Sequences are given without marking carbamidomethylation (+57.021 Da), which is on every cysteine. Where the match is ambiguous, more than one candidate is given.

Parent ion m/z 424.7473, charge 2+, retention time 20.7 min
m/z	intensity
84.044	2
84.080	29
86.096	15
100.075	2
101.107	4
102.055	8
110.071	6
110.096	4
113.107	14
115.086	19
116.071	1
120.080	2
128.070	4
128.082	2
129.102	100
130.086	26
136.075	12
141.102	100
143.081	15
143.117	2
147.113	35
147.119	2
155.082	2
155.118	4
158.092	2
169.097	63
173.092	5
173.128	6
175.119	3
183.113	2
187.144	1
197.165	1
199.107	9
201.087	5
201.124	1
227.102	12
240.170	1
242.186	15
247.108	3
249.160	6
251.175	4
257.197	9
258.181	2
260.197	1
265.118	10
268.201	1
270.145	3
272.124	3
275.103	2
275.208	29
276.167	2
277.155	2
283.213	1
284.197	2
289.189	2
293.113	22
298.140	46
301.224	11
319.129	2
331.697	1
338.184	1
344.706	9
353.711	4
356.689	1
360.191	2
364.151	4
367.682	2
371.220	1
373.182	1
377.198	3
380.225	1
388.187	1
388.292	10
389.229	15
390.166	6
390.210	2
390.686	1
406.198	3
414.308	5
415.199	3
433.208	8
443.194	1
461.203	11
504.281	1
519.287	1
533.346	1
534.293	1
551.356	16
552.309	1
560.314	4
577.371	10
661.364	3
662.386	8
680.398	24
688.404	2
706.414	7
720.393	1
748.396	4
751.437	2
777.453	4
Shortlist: unidentified
Observed mass: 847.480 Da

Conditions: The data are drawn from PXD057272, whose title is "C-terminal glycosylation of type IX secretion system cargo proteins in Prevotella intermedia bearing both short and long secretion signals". Biological source: Prevotella intermedia ATCC 25611 = DSM 20706. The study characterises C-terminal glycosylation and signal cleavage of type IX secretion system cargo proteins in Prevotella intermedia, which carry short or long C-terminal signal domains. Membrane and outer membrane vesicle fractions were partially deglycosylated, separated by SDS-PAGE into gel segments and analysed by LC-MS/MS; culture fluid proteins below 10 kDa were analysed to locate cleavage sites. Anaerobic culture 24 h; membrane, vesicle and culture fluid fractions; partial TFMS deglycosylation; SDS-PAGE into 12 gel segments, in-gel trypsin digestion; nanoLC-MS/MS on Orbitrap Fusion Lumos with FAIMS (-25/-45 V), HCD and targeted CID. The sample: strain: ATCC 25611; medium: brain-heart infusion and tryptic soy broth with hemin, vitamin K and cysteine; time: 24 h growth. Proteins were subjected to digestion with trypsin. The data come from Orbitrap Fusion Lumos.